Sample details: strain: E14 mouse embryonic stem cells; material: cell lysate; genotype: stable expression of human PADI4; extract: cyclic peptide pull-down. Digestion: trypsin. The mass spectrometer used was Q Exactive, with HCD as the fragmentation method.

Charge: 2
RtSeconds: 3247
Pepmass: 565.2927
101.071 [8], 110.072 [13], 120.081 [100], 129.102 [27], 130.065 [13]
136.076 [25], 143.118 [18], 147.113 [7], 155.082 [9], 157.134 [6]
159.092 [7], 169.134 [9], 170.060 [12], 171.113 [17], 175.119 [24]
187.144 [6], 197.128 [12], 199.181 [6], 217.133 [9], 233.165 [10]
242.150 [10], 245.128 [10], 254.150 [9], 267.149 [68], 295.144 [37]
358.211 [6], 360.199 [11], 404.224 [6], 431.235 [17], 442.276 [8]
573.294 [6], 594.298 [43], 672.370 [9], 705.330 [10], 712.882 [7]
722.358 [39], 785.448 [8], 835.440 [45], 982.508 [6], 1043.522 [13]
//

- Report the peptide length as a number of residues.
  It contains 9 residues.

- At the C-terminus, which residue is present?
  R, arginine.

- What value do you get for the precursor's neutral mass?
  The neutral mass is 1128.571 Da, from (m/z − 1.00728) × 2.

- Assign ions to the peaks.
  175.119 (y1+) | 360.199 (y3+) | 431.235 (y4+) | 594.298 (y5+) | 722.358 (y6+) | 835.440 (y7+) | 982.508 (y8+) | 295.144 (b2+) | 705.330 (y6-NH3+) | 267.149 (a2+) | 242.150 (internal LQ) | 101.071 (imm. Q) | 120.081 (imm. F) | 136.076 (imm. Y)

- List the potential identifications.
  FFLQYAGQR (confidence 99%)

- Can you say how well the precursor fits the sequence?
  The theoretical m/z is 565.2931, which gives an error of -0.7 ppm.

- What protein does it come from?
  TLC domain-containing protein 1 (Tlcd1, Q99JT6), residues 193 to 201.